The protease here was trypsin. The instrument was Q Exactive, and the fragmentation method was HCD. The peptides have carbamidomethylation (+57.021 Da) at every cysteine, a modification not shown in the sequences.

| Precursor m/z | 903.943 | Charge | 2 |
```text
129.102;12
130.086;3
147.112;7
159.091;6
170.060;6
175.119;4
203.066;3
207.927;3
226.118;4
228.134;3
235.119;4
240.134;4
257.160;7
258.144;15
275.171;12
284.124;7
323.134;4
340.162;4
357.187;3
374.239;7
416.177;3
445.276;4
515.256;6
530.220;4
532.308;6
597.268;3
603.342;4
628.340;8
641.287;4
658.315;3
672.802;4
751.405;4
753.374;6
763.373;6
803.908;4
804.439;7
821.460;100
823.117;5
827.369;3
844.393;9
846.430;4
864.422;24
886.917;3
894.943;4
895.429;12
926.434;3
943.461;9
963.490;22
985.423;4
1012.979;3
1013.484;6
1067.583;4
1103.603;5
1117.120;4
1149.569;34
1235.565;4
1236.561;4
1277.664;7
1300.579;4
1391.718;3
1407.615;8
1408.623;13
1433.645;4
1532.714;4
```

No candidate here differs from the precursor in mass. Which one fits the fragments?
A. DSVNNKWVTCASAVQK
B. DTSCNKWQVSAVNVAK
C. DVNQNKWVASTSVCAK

Choice A (DSVNNKWVTCASAVQK).

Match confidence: almost certain, 99%
Fragment matches: 129.102 -> y1-H2O, 130.086 -> y1-NH3, 147.112 -> y1, 159.091 -> imm. W, 203.066 -> b2, 228.134 -> internal VQ, 257.160 -> y2-H2O, 258.144 -> y2-NH3, 275.171 -> y2, 284.124 -> b3-H2O, 357.187 -> internal NNK, 374.239 -> y3, 416.177 -> b4, 445.276 -> y4, 530.220 -> b5, 532.308 -> y5, 603.342 -> y6, 641.287 -> b6-NH3, 658.315 -> b6, 672.802 -> b12-H2O²⁺, 753.374 -> y13²⁺, 763.373 -> y7, 827.369 -> b7-NH3, 844.393 -> b7, 846.430 -> y15²⁺, 864.422 -> y8, 894.943 -> precursor-H2O²⁺, 895.429 -> precursor-NH3²⁺, 926.434 -> b8-NH3, 943.461 -> b8, 963.490 -> y9, 1149.569 -> y10, 1277.664 -> y11, 1391.718 -> y12, 1433.645 -> b13, 1532.714 -> b14